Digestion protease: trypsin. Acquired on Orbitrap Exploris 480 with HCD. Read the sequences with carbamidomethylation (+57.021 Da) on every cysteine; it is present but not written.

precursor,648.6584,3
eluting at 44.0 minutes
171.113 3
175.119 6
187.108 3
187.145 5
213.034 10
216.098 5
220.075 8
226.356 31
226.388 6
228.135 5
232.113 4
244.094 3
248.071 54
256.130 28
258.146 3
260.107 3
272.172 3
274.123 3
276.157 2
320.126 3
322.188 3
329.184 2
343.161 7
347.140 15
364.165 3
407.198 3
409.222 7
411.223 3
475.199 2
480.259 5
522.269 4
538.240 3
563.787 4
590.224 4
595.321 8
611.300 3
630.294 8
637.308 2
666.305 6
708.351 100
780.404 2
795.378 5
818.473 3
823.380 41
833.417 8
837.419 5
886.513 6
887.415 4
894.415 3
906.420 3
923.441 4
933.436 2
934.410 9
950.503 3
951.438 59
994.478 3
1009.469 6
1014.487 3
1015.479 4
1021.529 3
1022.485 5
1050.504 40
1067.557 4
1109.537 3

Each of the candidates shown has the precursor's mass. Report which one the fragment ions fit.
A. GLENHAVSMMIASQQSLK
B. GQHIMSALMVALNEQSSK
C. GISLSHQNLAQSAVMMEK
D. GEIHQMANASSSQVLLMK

GISLSHQNLAQSAVMMEK, option C.

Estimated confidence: 99%
Identified fragments: 171.113 b2 | 258.146 b3 | 276.157 y2 | 407.198 y3 | 538.240 y4 | 595.321 b6 | 611.300 y11++ | 637.308 y5 | 708.351 y6 | 795.378 y7 | 837.419 b8 | 906.420 y8-NH3 | 923.441 y8 | 950.503 b9 | 994.478 y9 | 1021.529 b10
Likely co-fragmented peptide: SCVQDPMASFR, charge 2, m/z 649.29; its peaks: 175.119 y1 | 248.071 b2 | 322.188 y2 | 347.140 b3 | 409.222 y3 | 475.199 b4 | 480.259 y4 | 590.224 b5 | 823.380 y7 | 951.438 y8 | 1050.504 y9